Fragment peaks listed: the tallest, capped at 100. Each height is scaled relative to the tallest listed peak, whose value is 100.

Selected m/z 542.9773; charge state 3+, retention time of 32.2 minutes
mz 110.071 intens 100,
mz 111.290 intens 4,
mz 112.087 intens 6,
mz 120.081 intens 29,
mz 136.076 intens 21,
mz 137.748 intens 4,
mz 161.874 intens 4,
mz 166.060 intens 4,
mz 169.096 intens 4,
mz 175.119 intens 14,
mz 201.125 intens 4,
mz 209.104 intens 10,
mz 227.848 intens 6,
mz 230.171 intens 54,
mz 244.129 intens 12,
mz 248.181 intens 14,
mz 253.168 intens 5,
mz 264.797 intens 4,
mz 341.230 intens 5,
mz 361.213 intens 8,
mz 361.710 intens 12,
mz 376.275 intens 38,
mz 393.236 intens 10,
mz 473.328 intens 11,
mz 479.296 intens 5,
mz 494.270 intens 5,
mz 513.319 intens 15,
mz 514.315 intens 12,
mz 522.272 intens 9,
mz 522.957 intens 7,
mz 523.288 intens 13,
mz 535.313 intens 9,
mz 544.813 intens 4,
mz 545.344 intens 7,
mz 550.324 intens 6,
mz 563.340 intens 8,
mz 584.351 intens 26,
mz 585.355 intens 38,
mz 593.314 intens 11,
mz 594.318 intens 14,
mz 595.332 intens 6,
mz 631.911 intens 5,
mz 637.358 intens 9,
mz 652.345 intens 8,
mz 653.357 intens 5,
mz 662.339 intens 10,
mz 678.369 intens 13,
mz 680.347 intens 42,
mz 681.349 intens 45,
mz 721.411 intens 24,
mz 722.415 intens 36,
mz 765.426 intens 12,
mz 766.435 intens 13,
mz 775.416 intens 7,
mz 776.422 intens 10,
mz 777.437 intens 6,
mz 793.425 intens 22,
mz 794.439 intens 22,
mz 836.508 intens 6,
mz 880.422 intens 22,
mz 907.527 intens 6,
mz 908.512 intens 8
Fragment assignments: 110.07 -> H immonium, 112.09 -> R-NH3 immonium, 136.08 -> Y immonium, 230.17 -> cleaved tag, 244.13 -> y3, 341.23 -> int. ALR, 361.21 -> y7++, 393.24 -> b1, 513.32 -> y5, 522.27 -> b2, 544.81 -> y11-NH3++, 584.35 -> y6, 593.31 -> b3, 662.34 -> b4-H2O, 680.35 -> b4, 721.41 -> y7, 775.42 -> b5-H2O, 793.43 -> b5
Rank 1: (tmt)-YEASLIHALRPAG [0.99]
Modified residues: a TMT 6/10/11-plex tag on the N-terminus | Theoretical neutral mass: 1625.9092 Da | Intensity explained: 43% | Cleavages seen: 9 of 12 | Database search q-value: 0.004 | From protein: Wnt inhibitory factor 1 (WIF1, Q9Y5W5) | Location: 341-353 | Taxon: Homo sapiens | Specificity: one end was not made by the enzyme | Order not shown by the fragments: L9-R10, P11-G13

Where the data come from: The biological material was derived from Homo sapiens. Recorded for this sample: material: vitreous humor. Proteolysis: trypsin. Spectra from Orbitrap Exploris 480, fragmentation method HCD.